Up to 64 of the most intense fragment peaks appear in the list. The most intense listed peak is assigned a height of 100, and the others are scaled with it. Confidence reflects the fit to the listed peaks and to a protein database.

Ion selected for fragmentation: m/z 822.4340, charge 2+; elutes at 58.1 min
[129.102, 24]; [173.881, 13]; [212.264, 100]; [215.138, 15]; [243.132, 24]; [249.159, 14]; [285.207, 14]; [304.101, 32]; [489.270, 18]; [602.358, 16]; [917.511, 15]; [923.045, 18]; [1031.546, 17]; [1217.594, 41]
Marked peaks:
489.270	y(4)
602.358	y(5)
917.511	y(8)
1031.546	y(9)
1217.594	y(11)
243.132	b(2)
215.138	a(2)
Interpretation: ELALGENSEVLK(+42.01)SGR
Posterior probability: 90%
Mods: acetylation on K12
Bonds covered: 6 of 14
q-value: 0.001
Protein: Aspartate aminotransferase, mitochondrial (GOT2, P00505)
Peptide ends: one end was not made by the enzyme
Order not shown by the fragments: E1-L2, A3-L4, G5-E6, S8-V10, K12-R15

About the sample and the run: Organism: Homo sapiens. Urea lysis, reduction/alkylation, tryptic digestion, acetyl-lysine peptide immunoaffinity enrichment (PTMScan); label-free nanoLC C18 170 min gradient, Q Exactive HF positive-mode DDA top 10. Recorded for this sample: strain: SGBS; material: differentiating adipocytes (cells); treatment: adipogenic differentiation; extract: acetyl-lysine immunoaffinity enriched peptides. Protein digestion was performed with trypsin. Source instrument: Q Exactive HF.